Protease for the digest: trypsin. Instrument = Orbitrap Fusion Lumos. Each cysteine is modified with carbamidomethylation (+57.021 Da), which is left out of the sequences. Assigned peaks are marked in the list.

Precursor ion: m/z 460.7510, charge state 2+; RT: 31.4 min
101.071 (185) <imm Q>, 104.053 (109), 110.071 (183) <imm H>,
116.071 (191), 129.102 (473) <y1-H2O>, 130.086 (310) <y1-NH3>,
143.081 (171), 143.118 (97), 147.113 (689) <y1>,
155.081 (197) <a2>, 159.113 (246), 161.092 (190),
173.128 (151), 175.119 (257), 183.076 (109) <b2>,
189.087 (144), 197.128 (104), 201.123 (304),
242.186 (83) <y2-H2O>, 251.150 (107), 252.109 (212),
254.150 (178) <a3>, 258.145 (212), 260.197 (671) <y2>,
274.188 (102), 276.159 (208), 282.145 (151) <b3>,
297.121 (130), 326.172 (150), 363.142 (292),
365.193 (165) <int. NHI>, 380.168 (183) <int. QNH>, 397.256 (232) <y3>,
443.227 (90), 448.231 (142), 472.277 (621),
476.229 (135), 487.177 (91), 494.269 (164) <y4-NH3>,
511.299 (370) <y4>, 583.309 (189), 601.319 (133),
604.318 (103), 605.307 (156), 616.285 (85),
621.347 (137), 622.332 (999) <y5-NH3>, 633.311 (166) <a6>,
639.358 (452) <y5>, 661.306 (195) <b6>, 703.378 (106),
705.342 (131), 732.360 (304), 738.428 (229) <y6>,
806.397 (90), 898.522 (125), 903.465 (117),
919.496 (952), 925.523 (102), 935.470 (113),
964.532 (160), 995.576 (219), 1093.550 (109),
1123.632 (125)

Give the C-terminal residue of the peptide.
Lysine, symbol K.

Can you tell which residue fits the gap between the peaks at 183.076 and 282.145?
The distance between the peaks is 99.069, which fits the residue mass of valine (V), 99.068.

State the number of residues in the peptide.
The peptide has 8 residues.

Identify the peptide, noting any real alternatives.
(pyro)-QAVQNHIK - 99%

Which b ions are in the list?
b2, b3 and b6.

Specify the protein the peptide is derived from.
FAD/NAD(P)-binding domain-containing protein (g.30873, A0A1B6EML9, Cuerna arida), residues 135 to 142; it is shared, with other genes numbering 1.

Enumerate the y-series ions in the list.
y1, y2, y3, y4, y5 and y6.

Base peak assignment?
The m/z 622.332 peak is y5-NH3, meaning the last 5 residues (QNHIK), charge 1+ after loss of ammonia.